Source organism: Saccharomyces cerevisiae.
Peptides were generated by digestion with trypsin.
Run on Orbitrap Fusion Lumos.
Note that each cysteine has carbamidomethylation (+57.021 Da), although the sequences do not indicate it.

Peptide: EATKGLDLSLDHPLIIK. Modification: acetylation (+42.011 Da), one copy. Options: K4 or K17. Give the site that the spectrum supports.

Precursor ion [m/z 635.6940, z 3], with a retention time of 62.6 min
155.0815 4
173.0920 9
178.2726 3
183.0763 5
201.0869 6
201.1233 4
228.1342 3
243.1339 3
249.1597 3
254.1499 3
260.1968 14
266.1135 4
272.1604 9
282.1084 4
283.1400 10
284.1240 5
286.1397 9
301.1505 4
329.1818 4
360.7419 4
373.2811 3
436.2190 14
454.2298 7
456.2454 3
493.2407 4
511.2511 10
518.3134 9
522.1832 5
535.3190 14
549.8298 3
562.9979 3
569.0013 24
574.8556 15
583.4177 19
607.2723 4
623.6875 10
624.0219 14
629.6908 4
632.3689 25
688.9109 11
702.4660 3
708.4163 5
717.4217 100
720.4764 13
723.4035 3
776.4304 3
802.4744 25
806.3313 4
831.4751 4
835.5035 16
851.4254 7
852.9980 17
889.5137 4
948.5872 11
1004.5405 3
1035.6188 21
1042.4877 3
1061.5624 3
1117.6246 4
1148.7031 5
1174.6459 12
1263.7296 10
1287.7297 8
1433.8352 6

The site is K4: EATK[+42.0106]GLDLSLDHPLIIK. The site that agrees with y11^2 at 632.3689, y13^2 at 717.4217 and y9 at 1035.6188 is K4 and not K17.

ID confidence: 90%
Fragment matches: {"717.42": "y13^2", "802.47": "y14^2", "632.37": "y11^2", "569.00": "y15^3", "1035.62": "y9", "583.42": "y5", "853.00": "y15^2", "835.50": "y7", "574.86": "y10^2", "260.20": "y2", "535.32": "y14^3", "720.48": "y6", "688.91": "y12^2", "948.59": "y8", "511.25": "b5-18", "1263.73": "y11", "272.16": "internal-TK[+42.0106]", "286.14": "internal-GLD", "173.09": "a2", "518.31": "y9^2", "454.23": "b4-18", "1433.84": "y13", "201.09": "b2", "1148.70": "y10", "708.42": "y13-18^2", "183.08": "b2-18", "284.12": "b3-18", "201.12": "internal-LS", "329.18": "internal-TK[+42.0106]G", "360.74": "y6^2", "629.69": "precursor-18^3", "228.13": "internal-K[+42.0106]G", "456.25": "internal-K[+42.0106]GLD", "254.15": "internal-TK[+42.0106]-18", "373.28": "y3"}